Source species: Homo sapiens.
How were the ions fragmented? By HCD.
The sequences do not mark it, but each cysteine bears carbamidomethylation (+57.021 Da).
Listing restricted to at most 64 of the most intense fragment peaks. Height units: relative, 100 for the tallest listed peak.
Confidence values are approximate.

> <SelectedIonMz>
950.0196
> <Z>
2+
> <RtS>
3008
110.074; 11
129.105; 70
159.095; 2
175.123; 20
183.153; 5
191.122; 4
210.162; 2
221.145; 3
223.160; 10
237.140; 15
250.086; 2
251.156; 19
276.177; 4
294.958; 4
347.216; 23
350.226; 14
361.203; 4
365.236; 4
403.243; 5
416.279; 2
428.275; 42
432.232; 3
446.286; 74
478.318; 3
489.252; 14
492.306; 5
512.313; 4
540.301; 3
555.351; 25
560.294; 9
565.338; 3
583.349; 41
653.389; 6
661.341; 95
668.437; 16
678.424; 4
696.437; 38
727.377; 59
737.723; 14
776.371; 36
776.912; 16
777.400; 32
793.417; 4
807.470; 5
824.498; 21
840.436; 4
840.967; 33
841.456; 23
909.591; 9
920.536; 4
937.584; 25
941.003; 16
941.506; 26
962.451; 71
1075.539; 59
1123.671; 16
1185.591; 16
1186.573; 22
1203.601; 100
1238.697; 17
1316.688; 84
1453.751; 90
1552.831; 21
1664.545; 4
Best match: [Carbamyl]-GVRVKLQIWDTAGQER, probability 0.90
Modified residues: carbamylation on the N-terminus | Formula: C82H135N27O25 | Monoisotopic mass: 1898.0122 Da | Intensity explained: 16% | Backbone bonds with an ion: 4 of 15 | From protein: Ras-related protein Rab-37 (RAB37, Q96AX2) | Species: Homo sapiens | Measured neutral mass: 1898.025 Da | Stretches of unproven order: G1-Q7, T11-R16
Peaks accounted for: 962.45 is y8 | 941.51 is p-NH3²⁺ | 937.58 is b8 | 841.46 is y14-H2O²⁺ | 824.50 is b7 | 1238.70 is b10 | 1123.67 is b9 | 941.00 is p-H2O²⁺ | 909.59 is a8 | 807.47 is b7-NH3